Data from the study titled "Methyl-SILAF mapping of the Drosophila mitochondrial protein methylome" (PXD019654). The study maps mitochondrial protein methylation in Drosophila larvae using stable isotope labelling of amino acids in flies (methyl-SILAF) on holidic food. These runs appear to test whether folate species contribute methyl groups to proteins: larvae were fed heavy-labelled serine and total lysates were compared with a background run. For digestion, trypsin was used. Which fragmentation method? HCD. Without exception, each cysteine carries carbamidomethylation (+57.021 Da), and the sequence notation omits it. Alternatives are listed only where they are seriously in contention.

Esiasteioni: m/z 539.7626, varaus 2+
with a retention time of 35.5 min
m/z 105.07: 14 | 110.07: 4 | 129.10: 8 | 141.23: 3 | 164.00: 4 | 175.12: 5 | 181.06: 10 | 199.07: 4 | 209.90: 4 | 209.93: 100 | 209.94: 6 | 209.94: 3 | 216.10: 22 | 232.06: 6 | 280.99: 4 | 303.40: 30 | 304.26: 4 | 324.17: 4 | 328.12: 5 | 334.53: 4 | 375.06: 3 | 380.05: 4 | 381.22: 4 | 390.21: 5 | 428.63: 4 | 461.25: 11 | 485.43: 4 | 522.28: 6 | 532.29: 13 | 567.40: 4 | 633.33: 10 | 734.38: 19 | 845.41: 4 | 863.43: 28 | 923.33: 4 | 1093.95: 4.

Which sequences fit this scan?
SQETTAAAGSR (0.99)

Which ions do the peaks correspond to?
175.12: y(1) | 390.21: y(4) | 461.25: y(5) | 532.29: y(6) | 633.33: y(7) | 734.38: y(8) | 863.43: y(9) | 216.10: b(2) | 845.41: y(9)-18 | 199.07: b(2)-17 | 328.12: b(3)-17

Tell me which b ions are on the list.
b2.

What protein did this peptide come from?
Ornithine aminotransferase, mitochondrial (Oat, Q9VW26), residues 23 to 33.